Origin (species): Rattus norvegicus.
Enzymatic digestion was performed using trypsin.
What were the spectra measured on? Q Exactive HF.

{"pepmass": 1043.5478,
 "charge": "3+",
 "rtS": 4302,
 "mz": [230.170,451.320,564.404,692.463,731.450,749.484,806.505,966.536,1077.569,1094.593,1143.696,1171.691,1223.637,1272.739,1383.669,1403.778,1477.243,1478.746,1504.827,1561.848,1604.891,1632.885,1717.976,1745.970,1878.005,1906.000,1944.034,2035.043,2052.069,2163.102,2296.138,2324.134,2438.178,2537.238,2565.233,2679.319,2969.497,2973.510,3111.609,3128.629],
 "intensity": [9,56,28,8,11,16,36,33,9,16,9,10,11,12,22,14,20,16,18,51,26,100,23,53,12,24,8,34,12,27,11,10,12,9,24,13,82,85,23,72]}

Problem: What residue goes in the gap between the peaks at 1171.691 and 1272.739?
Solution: The gap amounts to 101.048; the matching residue is threonine (T) at residue mass 101.048.

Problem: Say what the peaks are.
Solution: 451.320 y1 +K[+304.2071]; 564.404 y2 +I; 692.463 y3 +Q; 749.484 y4 +G; 806.505 y5 +G; 966.536 y6 +C[+57.0215]; 1094.593 y7 +Q; 1223.637 y8 +E; 1383.669 y9 +C[+57.0215]; 731.450 b4; 1171.691 b8; 1272.739 b9 +T; 1403.778 b10 +M; 1504.827 b11 +T; 1561.848 b12 +G; 1632.885 b13 +A; 1745.970 b14 +I; 1906.000 b15 +C[+57.0215]; 2035.043 b16 +E; 2163.102 b17 +Q; 2565.233 b21; 1077.569 y7-NH3; 1478.746 y10-H2O; 1143.696 a8; 1604.891 a13; 1717.976 a14; 1878.005 a15; 2537.238 a21; 3128.629 prec

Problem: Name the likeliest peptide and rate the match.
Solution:
1. [+304.2071]-GNVRPFPVTMTGAIC[+57.0215]EQC[+57.0215]GGQIK[+304.2071]: 99%

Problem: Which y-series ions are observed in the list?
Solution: y1, y2, y3, y4, y5, y6, y7, y8 and y9.

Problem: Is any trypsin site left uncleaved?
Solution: No.

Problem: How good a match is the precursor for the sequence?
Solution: The deviation from the calculated m/z of 1043.5481 is -0.3 ppm.